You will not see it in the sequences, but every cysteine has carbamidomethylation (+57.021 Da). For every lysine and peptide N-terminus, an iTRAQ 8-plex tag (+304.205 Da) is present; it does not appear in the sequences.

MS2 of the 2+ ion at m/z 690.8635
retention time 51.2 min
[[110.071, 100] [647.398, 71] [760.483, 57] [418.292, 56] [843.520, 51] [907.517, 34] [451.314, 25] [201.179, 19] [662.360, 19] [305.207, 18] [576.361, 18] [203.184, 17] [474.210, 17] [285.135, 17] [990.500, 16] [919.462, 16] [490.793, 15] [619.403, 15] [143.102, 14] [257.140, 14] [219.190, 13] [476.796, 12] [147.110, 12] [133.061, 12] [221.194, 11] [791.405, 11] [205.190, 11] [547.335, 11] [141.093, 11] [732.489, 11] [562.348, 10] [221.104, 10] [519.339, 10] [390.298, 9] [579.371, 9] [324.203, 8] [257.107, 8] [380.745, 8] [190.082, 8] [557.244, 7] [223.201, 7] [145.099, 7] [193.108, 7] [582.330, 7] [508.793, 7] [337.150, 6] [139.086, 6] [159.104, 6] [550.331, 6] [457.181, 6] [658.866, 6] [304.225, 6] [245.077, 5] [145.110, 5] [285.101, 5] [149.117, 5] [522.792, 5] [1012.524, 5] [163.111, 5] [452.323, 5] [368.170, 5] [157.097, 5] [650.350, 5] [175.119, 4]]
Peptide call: LTGAIM(+15.99)HFGN
Probability: 0.99
Chemical formula: C54[13C]7H97N16[15N]O17S; Theoretical neutral mass: 1379.7174 Da; Explained intensity: 57%; Cleavages seen: 9 of 9; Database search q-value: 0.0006; Observed mass: 1379.712 Da; Peptide ends: one end was not made by the enzyme
Fragment annotation: 110.071 -> immonium H | 133.061 -> y1 | 190.082 -> y2 | 257.107 -> int. M(+15.99)H-CO | 257.140 -> int. HF-CO | 285.101 -> int. M(+15.99)H | 285.135 -> int. HF | 337.150 -> y3 | 390.298 -> a1 | 418.292 -> b1 | 457.181 -> y4-NH3 | 474.210 -> y4 | 519.339 -> b2 | 522.792 -> b7(2+) | 557.244 -> y5-CH4SO | 576.361 -> b3 | 619.403 -> a4 | 647.398 -> b4 | 658.866 -> precursor-CH4SO(2+) | 732.489 -> a5 | 760.483 -> b5 | 843.520 -> b6-CH4SO | 907.517 -> b6

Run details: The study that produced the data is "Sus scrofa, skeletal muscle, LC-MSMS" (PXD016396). Source species: Sus scrofa domesticus. The protease here was trypsin. How were the spectra acquired? On Orbitrap Fusion, using HCD.